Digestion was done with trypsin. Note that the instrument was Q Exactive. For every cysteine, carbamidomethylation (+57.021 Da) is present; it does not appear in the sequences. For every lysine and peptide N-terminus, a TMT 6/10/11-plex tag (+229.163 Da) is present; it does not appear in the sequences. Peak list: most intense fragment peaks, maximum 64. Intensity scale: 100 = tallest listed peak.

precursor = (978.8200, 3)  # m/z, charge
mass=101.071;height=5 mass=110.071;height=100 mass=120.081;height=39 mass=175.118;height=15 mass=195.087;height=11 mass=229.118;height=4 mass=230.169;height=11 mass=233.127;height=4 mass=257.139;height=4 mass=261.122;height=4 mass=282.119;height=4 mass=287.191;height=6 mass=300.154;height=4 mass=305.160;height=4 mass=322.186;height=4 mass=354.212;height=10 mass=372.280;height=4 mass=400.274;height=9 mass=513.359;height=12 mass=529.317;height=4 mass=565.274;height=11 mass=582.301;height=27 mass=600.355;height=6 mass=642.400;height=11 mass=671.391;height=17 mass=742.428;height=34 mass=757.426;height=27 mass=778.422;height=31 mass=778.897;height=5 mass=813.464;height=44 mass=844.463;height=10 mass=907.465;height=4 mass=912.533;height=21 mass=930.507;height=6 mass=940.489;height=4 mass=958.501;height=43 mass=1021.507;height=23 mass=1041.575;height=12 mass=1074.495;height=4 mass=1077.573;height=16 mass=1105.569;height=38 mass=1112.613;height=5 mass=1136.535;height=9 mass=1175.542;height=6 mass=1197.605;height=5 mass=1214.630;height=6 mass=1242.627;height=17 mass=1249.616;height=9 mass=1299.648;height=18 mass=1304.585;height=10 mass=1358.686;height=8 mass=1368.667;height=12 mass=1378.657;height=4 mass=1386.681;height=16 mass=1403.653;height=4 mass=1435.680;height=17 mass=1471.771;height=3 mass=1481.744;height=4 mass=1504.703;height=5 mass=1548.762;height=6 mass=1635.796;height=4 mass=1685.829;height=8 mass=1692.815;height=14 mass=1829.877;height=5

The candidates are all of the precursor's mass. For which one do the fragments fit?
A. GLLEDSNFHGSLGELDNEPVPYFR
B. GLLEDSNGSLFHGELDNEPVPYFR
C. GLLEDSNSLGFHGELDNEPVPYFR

Candidate A, GLLEDSNFHGSLGELDNEPVPYFR. b and y ions matched: 27 for A, 19 for B and 19 for C.

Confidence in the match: almost certain, 99%
Explained peaks: 110.071 immonium H | 120.081 immonium F | 175.118 y1 | 195.087 int HG | 229.118 int LD | 230.169 whole tag | 233.127 int PY-CO | 261.122 int PY | 282.119 int HGS | 287.191 b1 | 300.154 int LGE | 305.160 y2-NH3 | 322.186 y2 | 372.280 a2 | 400.274 b2 | 513.359 b3 | 565.274 y4-NH3 | 582.301 y4 | 642.400 b4 | 757.426 b5 | 778.422 y6 | 778.897 b13++ | 844.463 b6 | 907.465 y7 | 930.507 a7 | 940.489 b7-H2O | 958.501 b7 | 1021.507 y8 | 1077.573 a8 | 1105.569 b8 | 1136.535 y9 | 1214.630 a9 | 1242.627 b9 | 1249.616 y10 | 1299.648 b10 | 1358.686 a11 | 1368.667 b11-H2O | 1378.657 y11 | 1386.681 b11 | 1435.680 y12 | 1481.744 b12-H2O | 1548.762 y13 | 1635.796 y14 | 1685.829 b14 | 1692.815 y15 | 1829.877 y16